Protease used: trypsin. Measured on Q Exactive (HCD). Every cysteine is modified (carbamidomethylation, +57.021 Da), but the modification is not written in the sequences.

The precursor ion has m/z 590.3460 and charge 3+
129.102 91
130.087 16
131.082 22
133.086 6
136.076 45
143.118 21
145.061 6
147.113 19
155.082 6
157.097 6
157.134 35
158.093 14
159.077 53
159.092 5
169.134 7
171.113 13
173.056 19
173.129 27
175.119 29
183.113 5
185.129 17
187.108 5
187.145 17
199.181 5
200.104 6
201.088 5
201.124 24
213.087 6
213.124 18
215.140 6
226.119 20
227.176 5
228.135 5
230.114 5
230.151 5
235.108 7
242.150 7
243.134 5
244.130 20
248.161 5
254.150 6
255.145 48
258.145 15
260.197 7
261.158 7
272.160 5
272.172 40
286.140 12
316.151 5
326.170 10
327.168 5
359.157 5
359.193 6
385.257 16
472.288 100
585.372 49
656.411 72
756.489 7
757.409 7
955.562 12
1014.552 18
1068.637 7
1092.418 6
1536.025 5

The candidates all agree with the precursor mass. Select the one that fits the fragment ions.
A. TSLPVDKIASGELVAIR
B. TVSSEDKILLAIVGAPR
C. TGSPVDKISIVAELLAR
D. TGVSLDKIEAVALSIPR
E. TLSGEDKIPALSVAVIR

Option D, TGVSLDKIEAVALSIPR. b and y ion matches: 1 for A, 3 for B, 2 for C, 11 for D and 3 for E.

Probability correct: 99%
What each peak is:
* 129.102 = internal GV-CO
* 131.082 = a(2)
* 143.118 = internal AV-CO
* 157.097 = internal GV
* 157.134 = internal AL-CO
* 158.093 = y(1)-NH3
* 159.077 = b(2)
* 171.113 = internal AV
* 173.129 = internal SL-CO
* 175.119 = y(1)
* 183.113 = internal SL-H2O
* 185.129 = internal AL
* 187.108 = internal VS
* 201.088 = internal EA
* 201.124 = internal SL
* 215.140 = internal IE-CO
* 228.135 = y(4)-NH3++
* 230.151 = a(3)
* 242.150 = internal AVA
* 243.134 = internal IE
* 244.130 = internal DK
* 254.150 = internal ALS-H2O
* 255.145 = y(2)-NH3
* 258.145 = b(3)
* 272.160 = internal ALS
* 272.172 = y(2)
* 316.151 = internal SLD
* 327.168 = b(4)-H2O
* 385.257 = y(3)
* 472.288 = y(4)
* 585.372 = y(5)
* 656.411 = y(6)
* 955.562 = y(9)
* 1014.552 = b(10)
* 1068.637 = y(10)